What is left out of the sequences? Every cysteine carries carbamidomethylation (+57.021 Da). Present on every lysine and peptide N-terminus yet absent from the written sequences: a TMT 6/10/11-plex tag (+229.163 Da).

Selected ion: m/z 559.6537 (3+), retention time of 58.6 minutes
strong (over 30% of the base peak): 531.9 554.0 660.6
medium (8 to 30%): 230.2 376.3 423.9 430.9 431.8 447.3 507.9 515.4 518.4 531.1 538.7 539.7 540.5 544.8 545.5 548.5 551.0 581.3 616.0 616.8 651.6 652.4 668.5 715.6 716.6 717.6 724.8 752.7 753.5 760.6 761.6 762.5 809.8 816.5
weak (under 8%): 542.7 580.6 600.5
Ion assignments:
* 376.3 = y1 +K
* 423.9 = y5^2
* 660.6 = b4
* 651.6 = b10^2
* 554.0 = precursor-H2O^3
Best hit: LSTEGNLEDLK, 60%
Precursor neutral mass: 1675.939 Da

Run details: Material from Homo sapiens was analysed. Proteolytic enzyme: trypsin. The peptide ions were fragmented by CID; the mass spectrometer was Orbitrap Fusion Lumos. MS2 resolution: low (0.5 m/z tolerance).